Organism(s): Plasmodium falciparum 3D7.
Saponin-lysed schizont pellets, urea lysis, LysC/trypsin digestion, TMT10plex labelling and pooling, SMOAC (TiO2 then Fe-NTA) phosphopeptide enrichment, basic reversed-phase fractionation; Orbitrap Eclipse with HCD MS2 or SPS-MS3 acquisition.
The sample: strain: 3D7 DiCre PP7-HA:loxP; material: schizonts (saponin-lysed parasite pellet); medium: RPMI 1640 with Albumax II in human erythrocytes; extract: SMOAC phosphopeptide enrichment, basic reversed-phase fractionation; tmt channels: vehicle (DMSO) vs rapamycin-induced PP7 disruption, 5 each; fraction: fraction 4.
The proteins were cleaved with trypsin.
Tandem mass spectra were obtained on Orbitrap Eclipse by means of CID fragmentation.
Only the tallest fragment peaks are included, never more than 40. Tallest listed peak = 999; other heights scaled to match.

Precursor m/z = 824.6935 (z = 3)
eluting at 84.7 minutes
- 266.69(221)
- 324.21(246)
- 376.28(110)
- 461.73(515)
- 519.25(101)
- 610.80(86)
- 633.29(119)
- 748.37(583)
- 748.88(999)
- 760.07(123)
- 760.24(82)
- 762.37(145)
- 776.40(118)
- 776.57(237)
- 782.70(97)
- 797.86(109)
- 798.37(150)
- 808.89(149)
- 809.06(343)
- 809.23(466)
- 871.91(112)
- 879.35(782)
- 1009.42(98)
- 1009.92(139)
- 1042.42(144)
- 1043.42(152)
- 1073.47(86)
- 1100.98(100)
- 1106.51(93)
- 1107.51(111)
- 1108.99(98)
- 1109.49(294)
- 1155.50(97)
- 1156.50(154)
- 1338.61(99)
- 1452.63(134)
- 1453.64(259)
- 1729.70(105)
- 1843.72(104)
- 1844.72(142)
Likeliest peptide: [+229.1629]-NC[+57.0215]EMDYLLS[+79.9663]DC[+57.0215]DDRK[+229.1629] - very strong
Mods: a TMT 6/10/11-plex tag on the N-terminus, carbamidomethylation on C2, phosphorylation on S9, carbamidomethylation on C11 and a TMT 6/10/11-plex tag on K15
Elemental formula: C92[13C]8H161N24[15N]2O38PS3
Backbone bonds with an ion: 9 of 14
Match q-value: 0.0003
Protein: Ribosome quality control complex subunit 2 (PF3D7_1202600, A0A144A0J9)
Protein positions: 576-590
Species: Plasmodium falciparum
Neutral mass: 2471.059 Da
Order not fixed by the main ion series: N1-E3, M4-D5, L8-S9, C11-D12
Fragment ions: 266.69 [y_2 2+] | 324.21 [y_3 2+] | 376.28 [y_1] | 461.73 [y_5 2+] | 519.25 [y_6 2+] | 633.29 [b_3] | 748.37 [y_10-H3PO4 2+] | 748.88 [y_10-H3PO4 2+ M+1] | 879.35 [b_5] | 1042.42 [b_6] | 1043.42 [b_6 M+1] | 1106.51 [y_7-H3PO4] | 1107.51 [y_7-H3PO4 M+1] | 1155.50 [b_7] | 1452.63 [b_10-H3PO4]